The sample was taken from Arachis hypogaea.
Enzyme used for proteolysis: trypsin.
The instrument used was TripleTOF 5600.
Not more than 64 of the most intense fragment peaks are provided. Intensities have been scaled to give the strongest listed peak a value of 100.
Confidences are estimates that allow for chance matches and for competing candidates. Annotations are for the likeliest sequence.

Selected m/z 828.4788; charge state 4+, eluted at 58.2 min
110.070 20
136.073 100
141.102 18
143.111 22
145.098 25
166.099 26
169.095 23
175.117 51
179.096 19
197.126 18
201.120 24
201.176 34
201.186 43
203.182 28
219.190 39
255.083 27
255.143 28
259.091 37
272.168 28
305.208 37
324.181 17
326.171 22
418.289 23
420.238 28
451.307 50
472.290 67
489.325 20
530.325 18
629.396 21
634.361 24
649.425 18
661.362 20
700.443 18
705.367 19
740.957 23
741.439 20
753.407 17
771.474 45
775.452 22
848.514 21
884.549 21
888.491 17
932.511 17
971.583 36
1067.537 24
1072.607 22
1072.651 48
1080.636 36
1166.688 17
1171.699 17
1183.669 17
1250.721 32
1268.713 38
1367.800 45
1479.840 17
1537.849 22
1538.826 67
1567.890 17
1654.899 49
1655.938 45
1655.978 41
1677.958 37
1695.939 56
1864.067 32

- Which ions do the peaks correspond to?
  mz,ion
136.073,imm Y
175.117,y1
420.238,b1
530.325,y4
629.396,y5
700.443,y6
740.957,b8++
771.474,y7
775.452,b9-H2O++
884.549,y8
888.491,b11-NH3++
971.583,y9
1072.607,y20++
1072.651,y10
1080.636,b4
1171.699,y11
1250.721,b6-H2O
1268.713,b6
1367.800,b7
1567.890,b9
1677.958,b10-H2O
1864.067,b12

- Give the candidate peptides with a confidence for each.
  [+304.2054]-DK[+304.2054]LDSTVLSQPAIYVTSLAAVELLR
Estimated confidence: secure, 99%